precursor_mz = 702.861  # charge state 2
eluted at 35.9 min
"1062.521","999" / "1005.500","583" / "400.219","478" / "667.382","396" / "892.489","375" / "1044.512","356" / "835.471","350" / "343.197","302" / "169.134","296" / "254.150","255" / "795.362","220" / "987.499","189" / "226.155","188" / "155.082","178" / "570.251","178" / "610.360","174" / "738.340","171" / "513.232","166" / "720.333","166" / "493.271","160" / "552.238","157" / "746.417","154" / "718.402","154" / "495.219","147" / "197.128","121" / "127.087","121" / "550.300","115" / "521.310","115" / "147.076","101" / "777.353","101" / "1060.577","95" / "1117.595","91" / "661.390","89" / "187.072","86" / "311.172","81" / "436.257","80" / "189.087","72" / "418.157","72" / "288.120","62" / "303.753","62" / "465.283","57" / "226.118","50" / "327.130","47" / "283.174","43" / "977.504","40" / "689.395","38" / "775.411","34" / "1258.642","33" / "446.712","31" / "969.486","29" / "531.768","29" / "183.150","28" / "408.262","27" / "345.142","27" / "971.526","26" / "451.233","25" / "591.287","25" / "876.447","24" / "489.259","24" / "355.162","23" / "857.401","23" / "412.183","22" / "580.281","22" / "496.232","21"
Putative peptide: GETGPAGPAGPIGPVGA
Confidence in the match: 0.99
Not ruled out: none close
PTMs: none
Molecular formula: C61H97N17O21
Calculated mass: 1403.7045 Da
Bond coverage: 10 of 16
Protein's organism: Bos taurus
Neutral mass: 1403.707 Da
Cleavage: one end was not made by the enzyme
Annotation: 127.087 internal GP-CO | 147.076 y2 | 155.082 internal GP | 169.134 internal PV-CO | 187.072 b2 | 197.128 internal PV | 226.118 internal GPA | 254.150 internal GPV | 288.120 b3 | 311.172 internal GPVG | 327.130 b4-H2O | 343.197 y4 | 345.142 b4 | 400.219 y5 | 436.257 internal PAGPI | 451.233 internal PAGPAG | 495.219 b6-H2O | 513.232 b6 | 521.310 internal PIGPVG | 552.238 b7-H2O | 570.251 b7 | 610.360 y7 | 667.382 y8 | 720.333 b9-H2O | 738.340 b9 | 777.353 b10-H2O | 795.362 b10 | 835.471 y10 | 892.489 y11 | 977.504 a12 | 987.499 b12-H2O | 1005.500 b12 | 1044.512 b13-H2O | 1060.577 y13 | 1062.521 b13 | 1117.595 y14 | 1258.642 b15

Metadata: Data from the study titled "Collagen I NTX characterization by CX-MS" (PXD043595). Source species: Bos taurus. Experimental condition: material: tendon collagen I; extract: cyanogen bromide then trypsin digest. Protease for the digest: trypsin. Source instrument: Q Exactive HF.